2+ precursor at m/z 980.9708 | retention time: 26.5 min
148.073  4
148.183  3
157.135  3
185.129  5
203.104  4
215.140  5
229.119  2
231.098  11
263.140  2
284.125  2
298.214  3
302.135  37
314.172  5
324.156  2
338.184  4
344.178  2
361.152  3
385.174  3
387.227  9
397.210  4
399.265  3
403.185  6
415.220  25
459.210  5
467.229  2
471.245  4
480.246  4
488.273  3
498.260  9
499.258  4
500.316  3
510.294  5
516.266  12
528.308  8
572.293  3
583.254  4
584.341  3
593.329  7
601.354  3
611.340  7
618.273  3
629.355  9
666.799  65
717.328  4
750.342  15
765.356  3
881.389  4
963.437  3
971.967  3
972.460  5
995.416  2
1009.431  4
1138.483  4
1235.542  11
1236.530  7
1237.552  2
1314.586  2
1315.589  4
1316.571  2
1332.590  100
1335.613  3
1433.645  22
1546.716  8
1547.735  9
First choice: TEAILTPPEQMPGEEYR
Posterior probability: 0.99
Chemical formula: C85H133N21O30S | Precursor mass error: +1.1 ppm | Share of listed intensity explained: 77% | Protein match: Transcription termination/antitermination protein NusA (nusA, A0A1M6B4K7) | Measured neutral mass: 1959.927 Da | Residues whose order the peaks leave open: T1-E2, P12-E14, Y16-R17
Interpreted peaks: 338.184 (y_2+), 467.229 (y_3+), 750.342 (y_6+), 881.389 (y_7+), 1009.431 (y_8+), 1138.483 (y_9+), 1235.542 (y_10+), 618.273 (y_10++), 1332.590 (y_11+), 666.799 (y_11++), 1433.645 (y_12+), 717.328 (y_12++), 1546.716 (y_13+), 231.098 (b_2+), 302.135 (b_3+), 415.220 (b_4+), 528.308 (b_5+), 629.355 (b_6+), 1314.586 (y_11-H2O+), 765.356 (y_13-NH3++), 284.125 (b_3-H2O+), 397.210 (b_4-H2O+), 510.294 (b_5-H2O+), 611.340 (b_6-H2O+), 203.104 (a_2+), 387.227 (a_4+), 601.354 (a_6+), 971.967 (parent-H2O++), 972.460 (parent-NH3++), 157.135 (internal AI-CO), 185.129 (internal AI), 215.140 (internal LT), 298.214 (internal AIL), 314.172 (internal EAI), 324.156 (internal PPE), 583.254 (internal PPEQM)

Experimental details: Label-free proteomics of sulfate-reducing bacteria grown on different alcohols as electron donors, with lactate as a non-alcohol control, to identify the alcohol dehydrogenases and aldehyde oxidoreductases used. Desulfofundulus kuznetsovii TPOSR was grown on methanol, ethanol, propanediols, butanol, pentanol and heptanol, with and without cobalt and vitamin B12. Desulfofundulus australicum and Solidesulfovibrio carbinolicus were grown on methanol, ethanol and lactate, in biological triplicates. Sample conditions: organism: Desulfofundulus kuznetsovii; strain: TPOSR; material: cells; genotype: wild type; treatment: electron donor: lactate (control); dose: 20 mM; time: mid-exponential phase; setting: 55 °C. Cleavage enzyme: trypsin. Instrument: Orbitrap Exploris 480 (fragmentation by HCD).